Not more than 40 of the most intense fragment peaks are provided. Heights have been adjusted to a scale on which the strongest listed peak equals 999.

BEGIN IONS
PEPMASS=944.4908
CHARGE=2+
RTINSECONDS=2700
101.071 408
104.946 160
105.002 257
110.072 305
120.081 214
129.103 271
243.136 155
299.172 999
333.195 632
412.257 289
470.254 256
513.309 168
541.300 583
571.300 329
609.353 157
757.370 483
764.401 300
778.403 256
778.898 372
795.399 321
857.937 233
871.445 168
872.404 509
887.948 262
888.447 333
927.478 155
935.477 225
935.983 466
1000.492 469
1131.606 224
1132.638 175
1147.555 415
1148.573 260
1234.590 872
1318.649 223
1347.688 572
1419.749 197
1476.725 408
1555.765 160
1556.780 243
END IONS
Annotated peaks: y2 +WK at 333.195, y3 +H at 470.254, y4 +T at 571.300, y6 +GE at 757.370, y7 +D at 872.404, y8 +K at 1000.492, y9 +F at 1147.555, y10 +S at 1234.590, y11 +L at 1347.688, y12 +E at 1476.725, y13++ +L at 795.399, y15++ +GQ at 887.948, b3 +LGQ at 299.172, b4 +L at 412.257, b5 +E at 541.300, b10 at 1131.606, b14 at 1555.765, b14++ at 778.403, b15++ +W at 871.445, y1-H2O at 129.103, a5 at 513.309, precursor-H2O++ at 935.477, precursor-NH3++ at 935.983, internal-LE at 243.136, Imm-Q at 101.071, Imm-H at 110.072, Imm-F at 120.081, b14++ M+1 at 778.898, y15++ M+1 at 888.447, b14 M+1 at 1556.780
Possible peptides: {"LGQLELSFKDGETHWK": 0.99}
PTMs: none | Chemical formula: C86H130N22O26 | Calculated mass: 1886.9527 Da | Precursor error: +7.6 ppm | Neutral mass: 1886.967 Da | Residues the ladder does not order: G2-Q3, G11-E12

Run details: The specimen is from Desulfofundulus sp. TPOSR. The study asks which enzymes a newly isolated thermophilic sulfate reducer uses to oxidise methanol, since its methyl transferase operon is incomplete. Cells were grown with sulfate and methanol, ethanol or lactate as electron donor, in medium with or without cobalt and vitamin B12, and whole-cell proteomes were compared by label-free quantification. Conditions of this sample: strain: TPOSR (DSM 110707); genome: GCF_011393055.1; material: cells; treatment: methanol (20 mM) as electron donor; time: mid-exponential phase. Protease: trypsin. The measurements used Orbitrap Exploris 480 as the mass spectrometer and HCD for fragmentation.